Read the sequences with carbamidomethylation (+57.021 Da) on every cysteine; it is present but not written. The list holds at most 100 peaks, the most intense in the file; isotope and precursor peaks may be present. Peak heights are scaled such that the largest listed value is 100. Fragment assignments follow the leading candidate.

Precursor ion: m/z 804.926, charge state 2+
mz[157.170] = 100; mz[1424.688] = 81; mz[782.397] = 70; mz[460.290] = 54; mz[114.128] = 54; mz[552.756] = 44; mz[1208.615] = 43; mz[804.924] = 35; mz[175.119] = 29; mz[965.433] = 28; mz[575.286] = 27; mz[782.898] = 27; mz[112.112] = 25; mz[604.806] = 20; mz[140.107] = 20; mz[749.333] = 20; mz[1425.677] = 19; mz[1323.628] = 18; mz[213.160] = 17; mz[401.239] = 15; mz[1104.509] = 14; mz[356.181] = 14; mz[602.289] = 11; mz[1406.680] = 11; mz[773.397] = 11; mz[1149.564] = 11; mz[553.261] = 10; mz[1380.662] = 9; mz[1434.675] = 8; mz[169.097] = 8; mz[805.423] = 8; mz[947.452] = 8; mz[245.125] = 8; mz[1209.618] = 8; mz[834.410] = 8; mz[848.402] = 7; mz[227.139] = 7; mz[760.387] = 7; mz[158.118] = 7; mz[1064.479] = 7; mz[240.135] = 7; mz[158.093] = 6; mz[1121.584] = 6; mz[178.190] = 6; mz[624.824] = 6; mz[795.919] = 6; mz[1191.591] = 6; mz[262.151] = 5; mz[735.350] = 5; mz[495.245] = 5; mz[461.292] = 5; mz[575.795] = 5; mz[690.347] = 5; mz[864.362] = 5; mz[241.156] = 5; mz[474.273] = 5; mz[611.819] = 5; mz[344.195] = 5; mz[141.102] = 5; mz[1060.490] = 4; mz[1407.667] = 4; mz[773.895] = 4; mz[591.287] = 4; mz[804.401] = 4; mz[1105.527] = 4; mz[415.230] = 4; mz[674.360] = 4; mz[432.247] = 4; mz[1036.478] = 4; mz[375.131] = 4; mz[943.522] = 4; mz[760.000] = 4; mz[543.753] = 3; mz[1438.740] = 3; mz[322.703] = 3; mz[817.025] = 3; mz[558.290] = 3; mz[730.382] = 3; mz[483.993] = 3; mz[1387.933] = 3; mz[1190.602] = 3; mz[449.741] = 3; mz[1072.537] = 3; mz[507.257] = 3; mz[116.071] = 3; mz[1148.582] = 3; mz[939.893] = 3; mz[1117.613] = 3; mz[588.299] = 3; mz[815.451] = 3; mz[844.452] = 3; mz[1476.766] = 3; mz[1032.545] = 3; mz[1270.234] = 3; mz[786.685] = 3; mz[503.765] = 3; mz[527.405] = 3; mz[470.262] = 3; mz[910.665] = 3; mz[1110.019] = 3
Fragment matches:
ion	m/z
a1	157.170
y1-17	158.093
y1	175.119
y2-17	245.125
y2	262.151
y3-17	344.195
internal VCD	375.131
b3	401.239
y4	460.290
y4 M+1	461.292
b4-18	470.262
internal SK[Dimethyl]MV	474.273
y5-17	558.290
b9^2	575.286
y10^2	604.806
b10^2	624.824
b11^2	674.360
y6	735.350
parent-18^2	795.919
parent^2	804.924
parent^2 M+1	805.423
y7	834.410
y8-18	947.452
y9	1121.584
b9	1149.564
y10-18	1190.602
y10-17	1191.591
y10	1208.615
y10 M+1	1209.618
y11	1323.628
y12-18	1406.680
y12	1424.688
Sequence: [Dimethyl]-K[Dimethyl]TDSK[Dimethyl]MVCDVVSR 0.90
Mods: dimethylation on the N-terminus, dimethylation on K1 and dimethylation on K5
Chemical formula: C67H121N19O22S2
Explained intensity: 48%
Source protein: Guanine nucleotide-binding protein G(o) subunit alpha (Gnao1, P18872)
Protein positions: 101-113
Organism: Mus musculus
Order not fixed by the main ion series: K5-M6, C8-D9

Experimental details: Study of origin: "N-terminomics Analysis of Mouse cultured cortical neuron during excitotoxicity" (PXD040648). Sample source (organism): Mus musculus. The study asks which neuronal proteins are proteolytically processed during glutamate-induced excitotoxicity, using N-terminomics (TAILS) on cultured mouse cortical neurons. Untreated neurons and neurons treated with 100 µM glutamate, with or without 20 µM calpeptin, for 30 or 240 min were differentially dimethyl-labelled and combined 1:1, in three biological replicates. These runs appear to be fractions of a calpeptin plus glutamate, 240 min, replicate 3 mix. Sample conditions: strain: C57BL/6; material: primary cortical neurons (embryonic, 7 days in vitro); medium: neurobasal medium with B27; extract: N-terminal peptide enrichment (TAILS); fraction: fraction 2. Digestion of the proteins employed trypsin. Which instrument and fragmentation? LTQ Orbitrap and HCD.